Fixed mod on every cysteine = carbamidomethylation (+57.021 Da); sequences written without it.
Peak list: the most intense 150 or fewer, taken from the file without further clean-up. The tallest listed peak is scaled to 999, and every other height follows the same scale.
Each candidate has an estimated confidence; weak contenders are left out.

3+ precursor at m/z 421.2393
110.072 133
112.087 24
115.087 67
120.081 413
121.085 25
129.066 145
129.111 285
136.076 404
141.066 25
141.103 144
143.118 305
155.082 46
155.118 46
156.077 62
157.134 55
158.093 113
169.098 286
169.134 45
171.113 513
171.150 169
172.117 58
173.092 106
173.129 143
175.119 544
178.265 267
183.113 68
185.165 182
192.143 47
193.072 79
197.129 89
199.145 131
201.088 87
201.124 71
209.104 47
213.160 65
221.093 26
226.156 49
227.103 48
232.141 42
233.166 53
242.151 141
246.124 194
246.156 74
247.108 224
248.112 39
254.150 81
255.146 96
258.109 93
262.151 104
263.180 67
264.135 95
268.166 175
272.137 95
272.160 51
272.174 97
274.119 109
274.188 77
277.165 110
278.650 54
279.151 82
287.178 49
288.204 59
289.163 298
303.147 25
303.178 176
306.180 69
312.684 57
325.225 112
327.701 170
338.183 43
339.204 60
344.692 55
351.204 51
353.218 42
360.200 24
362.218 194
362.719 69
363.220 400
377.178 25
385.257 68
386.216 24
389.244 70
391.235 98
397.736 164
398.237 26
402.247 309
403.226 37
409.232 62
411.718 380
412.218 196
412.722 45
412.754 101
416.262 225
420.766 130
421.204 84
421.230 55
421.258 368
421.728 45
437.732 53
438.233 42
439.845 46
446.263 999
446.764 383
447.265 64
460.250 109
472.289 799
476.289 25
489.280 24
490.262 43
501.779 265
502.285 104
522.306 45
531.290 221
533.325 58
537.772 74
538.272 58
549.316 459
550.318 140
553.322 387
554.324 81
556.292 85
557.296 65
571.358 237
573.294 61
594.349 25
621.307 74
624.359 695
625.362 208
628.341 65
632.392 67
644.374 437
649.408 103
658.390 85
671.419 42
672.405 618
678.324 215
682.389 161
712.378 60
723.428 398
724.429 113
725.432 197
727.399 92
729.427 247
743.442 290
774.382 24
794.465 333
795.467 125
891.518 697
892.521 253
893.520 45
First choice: LGAEPAVAHLGAR (99%)
Monoisotopic mass: 1260.6939 Da
Intensity explained: 39%
Backbone bonds with an ion: 11 of 12
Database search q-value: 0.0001
Source protein: Methyl-accepting chemotaxis protein (mcpZch2, Q2KCB1)
Residues: 600-612
Observed mass: 1260.696 Da
Order not fixed by the main ion series: L1-G2
Assignments: 175.119: y1; 246.156: y2; 303.178: y3; 416.262: y4; 553.322: y5; 277.165: y5^2+; 624.359: y6; 312.684: y6^2+; 723.428: y7; 362.218: y7^2+; 794.465: y8; 397.736: y8^2+; 891.518: y9; 446.263: y9^2+; 171.113: b2; 242.151: b3; 158.093: y1-NH3; 501.779: y10-H2O^2+; 143.118: a2; 258.109: int(GAE); 268.166: int(PAV); 339.204: int(PAVA); 421.258: int(VAHL); 110.072: imm(H); 112.087: imm(R-NH3); 172.117: b2 isotope; 362.719: y7^2+ isotope; 398.237: y8^2+ isotope; 446.764: y9^2+ isotope; 447.265: y9^2+ 2nd isotope; 502.285: y10-H2O^2+ isotope; 554.324: y5 isotope; 625.362: y6 isotope; 724.429: y7 isotope; 795.467: y8 isotope; 892.521: y9 isotope; 893.520: y9 2nd isotope

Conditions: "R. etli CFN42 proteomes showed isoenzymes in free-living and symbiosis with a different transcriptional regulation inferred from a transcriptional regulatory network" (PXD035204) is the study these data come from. The sample comes from Rhizobium etli CFN 42. Recorded for this sample: strain: CFN42; material: free-living cells; setting: free-living culture; time: 6 h growth; medium: minimal medium with ammonium chloride and succinate. The digestion used trypsin. Instrument: LTQ (fragmentation by HCD).